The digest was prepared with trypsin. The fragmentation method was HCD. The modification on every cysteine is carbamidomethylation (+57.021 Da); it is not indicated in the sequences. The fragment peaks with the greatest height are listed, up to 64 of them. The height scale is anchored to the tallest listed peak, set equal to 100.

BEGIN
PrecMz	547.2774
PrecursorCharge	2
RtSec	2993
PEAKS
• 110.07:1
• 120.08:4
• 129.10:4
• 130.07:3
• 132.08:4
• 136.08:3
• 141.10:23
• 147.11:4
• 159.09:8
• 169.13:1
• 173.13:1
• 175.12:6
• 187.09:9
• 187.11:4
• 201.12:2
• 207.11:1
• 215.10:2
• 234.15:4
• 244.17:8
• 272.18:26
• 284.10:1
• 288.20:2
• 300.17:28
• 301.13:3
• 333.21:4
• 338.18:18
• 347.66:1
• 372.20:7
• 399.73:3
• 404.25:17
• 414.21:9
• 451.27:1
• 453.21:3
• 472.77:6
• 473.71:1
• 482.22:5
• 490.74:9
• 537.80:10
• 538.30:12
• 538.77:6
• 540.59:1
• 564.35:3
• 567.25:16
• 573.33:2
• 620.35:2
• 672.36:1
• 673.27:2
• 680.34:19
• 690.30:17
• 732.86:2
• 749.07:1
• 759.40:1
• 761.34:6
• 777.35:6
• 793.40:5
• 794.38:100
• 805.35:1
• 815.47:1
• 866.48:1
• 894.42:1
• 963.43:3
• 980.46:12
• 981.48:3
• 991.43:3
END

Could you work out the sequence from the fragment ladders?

The precursor at m/z 547.2774 with charge 2+ has a neutral mass of 1092.540 Da.

The y series is read from the C-terminus and starts from water plus a proton (19.018):
y1 175.12: +156.10 = R
y2 338.18: +163.06 = Y
y3 453.21: +115.03 = a mass that would fit D
y4 567.25: +114.04 = N
y5 680.34: +113.09 = L/I
y6 794.38: +114.04 = N
y7 980.46: +186.08 = W
MH+ minus the last y ion: 113.09 = L/I

b ladder from the N-terminus, baseline proton = 1.007:
b2 300.17: +299.16 = a mass that would fit L/I + W
b3 414.21: +114.04 = N

These steps get as far as LWNLN[115.03 Da]YR, leaving the gaps open. Leu and Ile weigh the same, so both are written L.

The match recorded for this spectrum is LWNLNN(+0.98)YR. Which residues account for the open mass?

N(+0.98) weighs 115.027, for the gap of 115.03.
The peptide's calculated mass is 1092.535 Da.

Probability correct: 98%
Ion assignments: 136.08 is immonium Y, 159.09 is immonium W, 175.12 is y1, 272.18 is a2, 300.17 is b2, 301.13 is internal WN, 338.18 is y2, 414.21 is b3, 453.21 is y3, 482.22 is y7-NH3++, 490.74 is y7++, 538.77 is prec-NH3++, 567.25 is y4, 680.34 is y5, 777.35 is y6-NH3, 794.38 is y6, 963.43 is y7-NH3, 980.46 is y7